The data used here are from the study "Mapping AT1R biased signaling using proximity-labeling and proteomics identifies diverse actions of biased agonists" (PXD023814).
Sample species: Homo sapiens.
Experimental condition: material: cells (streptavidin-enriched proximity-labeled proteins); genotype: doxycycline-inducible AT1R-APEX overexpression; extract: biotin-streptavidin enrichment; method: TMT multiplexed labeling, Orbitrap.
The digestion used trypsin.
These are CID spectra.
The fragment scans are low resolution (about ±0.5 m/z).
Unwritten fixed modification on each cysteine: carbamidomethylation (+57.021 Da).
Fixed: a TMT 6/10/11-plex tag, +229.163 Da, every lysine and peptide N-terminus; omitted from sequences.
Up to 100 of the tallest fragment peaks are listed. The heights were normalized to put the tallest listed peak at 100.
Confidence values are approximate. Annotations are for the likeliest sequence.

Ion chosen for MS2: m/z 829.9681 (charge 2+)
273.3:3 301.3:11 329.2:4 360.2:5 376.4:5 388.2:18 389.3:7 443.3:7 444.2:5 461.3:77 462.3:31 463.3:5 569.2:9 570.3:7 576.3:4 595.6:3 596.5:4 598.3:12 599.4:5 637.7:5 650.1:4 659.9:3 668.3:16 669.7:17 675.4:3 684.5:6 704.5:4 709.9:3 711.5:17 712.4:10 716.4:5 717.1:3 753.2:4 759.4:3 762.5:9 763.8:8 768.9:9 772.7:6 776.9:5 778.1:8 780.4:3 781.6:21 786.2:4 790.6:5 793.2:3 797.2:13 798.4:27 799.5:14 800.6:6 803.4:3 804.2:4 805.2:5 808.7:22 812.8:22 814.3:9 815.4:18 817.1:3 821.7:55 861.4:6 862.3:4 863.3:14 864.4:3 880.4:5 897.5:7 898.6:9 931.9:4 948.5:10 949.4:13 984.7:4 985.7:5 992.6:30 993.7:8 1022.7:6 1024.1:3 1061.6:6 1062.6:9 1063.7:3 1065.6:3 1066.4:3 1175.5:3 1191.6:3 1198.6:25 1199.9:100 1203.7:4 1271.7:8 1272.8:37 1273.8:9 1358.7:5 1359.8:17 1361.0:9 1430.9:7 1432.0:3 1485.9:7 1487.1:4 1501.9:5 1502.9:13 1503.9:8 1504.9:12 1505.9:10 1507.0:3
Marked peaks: y4 at 461.3, y4 isotope at 462.3, b6 at 798.4, b10 at 1198.6, b2 at 388.2, b5 at 711.5, b6 isotope at 799.5, b4 at 598.3, b1 at 301.3, y9 at 948.5, b5 isotope at 712.4, y7 at 762.5, y12 at 1271.7, y4-H2O at 443.3, b7 at 897.5, b2 isotope at 389.3, y10 at 1061.6, y8 at 861.4, b4 isotope at 599.4, a2 at 360.2, y13 at 1358.7, b8 at 984.7, y5 at 576.3, b9-H2O at 1065.6, a1 at 273.3, y6 at 675.4
Candidate sequences:
* ASPLLSVSVDGTQR [99%]
Modified residues: only the fixed ones; Formula: C68[13C]4H124N19[15N]O24; Organism: Homo sapiens; Peptide ends: one end was not made by the enzyme; Order taken from the database: P3-L4, G11-R14